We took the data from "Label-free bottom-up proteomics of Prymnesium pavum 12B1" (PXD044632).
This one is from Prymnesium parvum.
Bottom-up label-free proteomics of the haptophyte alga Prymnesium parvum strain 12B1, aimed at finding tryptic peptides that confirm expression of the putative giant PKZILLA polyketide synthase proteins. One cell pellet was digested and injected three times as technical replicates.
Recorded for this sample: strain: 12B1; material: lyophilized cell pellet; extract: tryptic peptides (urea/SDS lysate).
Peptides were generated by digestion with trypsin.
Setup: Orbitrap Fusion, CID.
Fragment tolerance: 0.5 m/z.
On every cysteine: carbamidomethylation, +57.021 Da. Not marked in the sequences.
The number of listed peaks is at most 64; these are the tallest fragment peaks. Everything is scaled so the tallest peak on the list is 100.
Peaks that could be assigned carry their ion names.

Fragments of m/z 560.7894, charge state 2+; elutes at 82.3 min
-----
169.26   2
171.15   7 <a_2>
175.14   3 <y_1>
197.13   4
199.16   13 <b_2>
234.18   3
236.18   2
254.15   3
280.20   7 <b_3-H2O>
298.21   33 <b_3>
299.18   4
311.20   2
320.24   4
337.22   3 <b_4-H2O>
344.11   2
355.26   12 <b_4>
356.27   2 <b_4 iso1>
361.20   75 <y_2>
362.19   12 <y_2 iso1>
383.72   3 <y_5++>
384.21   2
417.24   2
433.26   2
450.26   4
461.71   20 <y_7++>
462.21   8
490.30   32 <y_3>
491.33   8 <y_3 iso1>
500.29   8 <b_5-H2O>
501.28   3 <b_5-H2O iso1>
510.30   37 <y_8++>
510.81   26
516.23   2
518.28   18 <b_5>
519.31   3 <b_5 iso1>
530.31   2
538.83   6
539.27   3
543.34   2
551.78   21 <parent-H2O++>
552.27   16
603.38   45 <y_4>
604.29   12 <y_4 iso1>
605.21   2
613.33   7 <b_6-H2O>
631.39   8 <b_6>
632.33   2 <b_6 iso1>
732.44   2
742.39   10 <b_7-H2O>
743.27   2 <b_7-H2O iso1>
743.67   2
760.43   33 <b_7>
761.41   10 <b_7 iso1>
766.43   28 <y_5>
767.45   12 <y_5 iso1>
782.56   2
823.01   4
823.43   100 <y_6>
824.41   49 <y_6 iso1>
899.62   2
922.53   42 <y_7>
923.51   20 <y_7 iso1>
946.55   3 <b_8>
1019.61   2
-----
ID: TPVGYLEWR
Assignment confidence: 99%
Formula: C53H77N13O14 | Calculated mass: 1119.5713 Da | Precursor error: -6.3 ppm | Explained intensity: 86% | Backbone bonds with an ion: 8 of 8 | Species: Prymnesium parvum | Residues whose order the peaks leave open: none